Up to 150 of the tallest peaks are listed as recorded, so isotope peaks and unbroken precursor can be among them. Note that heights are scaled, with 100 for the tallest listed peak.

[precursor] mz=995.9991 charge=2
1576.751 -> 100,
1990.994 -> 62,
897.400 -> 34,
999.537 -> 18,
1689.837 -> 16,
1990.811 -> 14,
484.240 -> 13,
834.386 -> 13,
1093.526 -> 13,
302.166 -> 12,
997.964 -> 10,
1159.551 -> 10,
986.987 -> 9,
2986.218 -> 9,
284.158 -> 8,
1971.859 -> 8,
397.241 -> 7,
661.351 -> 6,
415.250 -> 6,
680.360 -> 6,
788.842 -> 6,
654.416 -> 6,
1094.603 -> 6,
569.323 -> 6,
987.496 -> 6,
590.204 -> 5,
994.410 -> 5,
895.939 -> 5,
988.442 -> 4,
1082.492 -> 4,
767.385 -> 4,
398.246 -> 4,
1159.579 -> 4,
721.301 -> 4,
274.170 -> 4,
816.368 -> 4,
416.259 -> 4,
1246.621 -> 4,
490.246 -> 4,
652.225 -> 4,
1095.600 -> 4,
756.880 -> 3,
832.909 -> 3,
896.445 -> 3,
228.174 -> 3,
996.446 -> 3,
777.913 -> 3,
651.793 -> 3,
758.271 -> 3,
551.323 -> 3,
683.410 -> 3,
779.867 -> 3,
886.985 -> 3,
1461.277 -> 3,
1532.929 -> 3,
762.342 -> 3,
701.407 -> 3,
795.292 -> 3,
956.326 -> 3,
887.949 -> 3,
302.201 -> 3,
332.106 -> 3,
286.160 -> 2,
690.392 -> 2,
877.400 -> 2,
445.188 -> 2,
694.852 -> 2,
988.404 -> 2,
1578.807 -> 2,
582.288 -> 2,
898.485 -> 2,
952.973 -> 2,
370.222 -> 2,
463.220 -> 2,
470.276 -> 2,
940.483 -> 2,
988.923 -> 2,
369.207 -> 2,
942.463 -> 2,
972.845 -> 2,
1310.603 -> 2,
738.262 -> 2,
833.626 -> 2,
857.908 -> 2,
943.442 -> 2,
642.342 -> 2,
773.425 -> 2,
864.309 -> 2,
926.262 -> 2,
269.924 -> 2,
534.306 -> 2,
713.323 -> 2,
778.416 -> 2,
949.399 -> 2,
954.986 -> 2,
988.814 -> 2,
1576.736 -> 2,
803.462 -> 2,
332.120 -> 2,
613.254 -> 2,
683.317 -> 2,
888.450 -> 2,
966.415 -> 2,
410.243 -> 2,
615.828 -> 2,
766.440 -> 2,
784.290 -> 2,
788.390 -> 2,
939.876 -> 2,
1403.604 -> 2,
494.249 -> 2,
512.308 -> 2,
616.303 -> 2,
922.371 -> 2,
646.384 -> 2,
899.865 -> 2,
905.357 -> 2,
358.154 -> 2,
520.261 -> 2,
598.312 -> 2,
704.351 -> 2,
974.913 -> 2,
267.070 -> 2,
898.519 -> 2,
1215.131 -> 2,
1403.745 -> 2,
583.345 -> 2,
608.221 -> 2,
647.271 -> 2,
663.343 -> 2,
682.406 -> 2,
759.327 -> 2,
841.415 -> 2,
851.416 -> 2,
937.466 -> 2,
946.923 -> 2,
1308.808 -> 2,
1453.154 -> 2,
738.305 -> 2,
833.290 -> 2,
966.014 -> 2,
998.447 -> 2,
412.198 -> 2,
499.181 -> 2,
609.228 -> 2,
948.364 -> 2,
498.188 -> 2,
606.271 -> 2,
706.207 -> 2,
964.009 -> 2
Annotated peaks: 490.25 y4 | 897.40 y7 | 1093.53 y9 | 1576.75 y14 | 1689.84 y15 | 895.94 y16^2+ | 302.17 b3 | 415.25 b4 | 512.31 b5 | 569.32 b6 | 682.41 b7 | 898.49 b9 | 1094.60 b11 | 779.87 y14-H2O^2+ | 284.16 b3-H2O | 397.24 b4-H2O | 551.32 b6-H2O | 274.17 a3 | 654.42 a7 | 986.99 precursor-H2O^2+ | 1990.99 precursor | 484.24 internal-PGLTD | 652.23 internal-PM[Oxidation]YED | 896.45 y16^2+ iso1 | 987.50 precursor-H2O^2+ iso1 | 1095.60 b11 iso1
What it could be:
* SLTLPGLTDPVPM[Oxidation]YEDVK [90%]
Mods: oxidation on M13
Formula: C89H143N19O30S
Matched intensity: 48%
Cleavages seen: 9 of 17
Residues whose order the peaks leave open: S1-L2, T8-D9, P10-V11, P12-Y14, E15-K18

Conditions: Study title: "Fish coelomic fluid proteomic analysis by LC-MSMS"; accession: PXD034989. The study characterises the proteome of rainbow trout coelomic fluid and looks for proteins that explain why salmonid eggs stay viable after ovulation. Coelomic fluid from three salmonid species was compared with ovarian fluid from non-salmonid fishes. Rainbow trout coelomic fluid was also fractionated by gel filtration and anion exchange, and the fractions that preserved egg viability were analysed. The enzyme used for digestion was trypsin. Acquired on timsTOF Pro.